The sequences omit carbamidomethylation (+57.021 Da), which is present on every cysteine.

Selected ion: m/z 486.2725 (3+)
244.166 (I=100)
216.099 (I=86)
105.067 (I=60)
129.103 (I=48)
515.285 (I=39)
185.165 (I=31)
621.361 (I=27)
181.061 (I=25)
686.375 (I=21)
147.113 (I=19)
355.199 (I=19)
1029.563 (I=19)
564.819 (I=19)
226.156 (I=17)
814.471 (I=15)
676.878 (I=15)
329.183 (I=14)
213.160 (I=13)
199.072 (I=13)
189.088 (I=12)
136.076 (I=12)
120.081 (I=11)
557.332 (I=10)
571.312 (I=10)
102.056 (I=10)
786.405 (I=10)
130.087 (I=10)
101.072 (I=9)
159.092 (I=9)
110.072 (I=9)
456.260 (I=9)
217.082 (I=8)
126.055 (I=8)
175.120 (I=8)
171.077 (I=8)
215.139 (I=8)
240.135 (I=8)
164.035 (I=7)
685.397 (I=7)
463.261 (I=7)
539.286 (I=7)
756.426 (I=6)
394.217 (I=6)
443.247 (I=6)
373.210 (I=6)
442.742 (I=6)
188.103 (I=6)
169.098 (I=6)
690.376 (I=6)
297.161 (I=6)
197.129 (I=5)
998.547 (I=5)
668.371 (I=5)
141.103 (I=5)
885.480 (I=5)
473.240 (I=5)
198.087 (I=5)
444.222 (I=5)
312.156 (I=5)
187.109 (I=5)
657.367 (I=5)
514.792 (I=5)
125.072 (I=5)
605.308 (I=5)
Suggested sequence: SQLVSQKEAIQ(+0.98)PK
Reliability: 99%
Formula: C63H109N17O22
Calculated mass: 1455.7933 Da
Precursor error: +1.6 ppm
Share of listed intensity explained: 64%
Backbone bonds with an ion: 11 of 12
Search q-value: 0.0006
Neutral mass: 1455.796 Da
Labelled peaks: 244.166 is y2, 216.099 is b2, 129.103 is y1-H2O, 515.285 is b5, 185.165 is LV-CO internal, 621.361 is y11^2+, 686.375 is y6, 147.113 is y1, 355.199 is y3-H2O, 1029.563 is y9, 564.819 is y10^2+, 226.156 is y2-H2O, 814.471 is y7, 676.878 is y12-NH3^2+, 329.183 is b3, 213.160 is LV internal, 199.072 is b2-NH3, 557.332 is y5, 102.056 is imm E, 130.087 is y1-NH3, 101.072 is imm Q, 685.397 is y12^2+, 373.210 is y3, 188.103 is a2, 473.240 is SQKE internal, 198.087 is b2-H2O, 312.156 is b3-NH3, 187.109 is y3^2+

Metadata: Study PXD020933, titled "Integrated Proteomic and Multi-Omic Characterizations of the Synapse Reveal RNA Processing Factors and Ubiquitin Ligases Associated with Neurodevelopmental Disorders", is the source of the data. Species listed for the study: Homo sapiens and Mus musculus. The sample: material: cortex; genotype: wild type; treatment: immunoprecipitation with anti-CUL3; time: adult; extract: immunoprecipitate. Digestion was done with trypsin. Instrument: Q Exactive (fragmentation by HCD).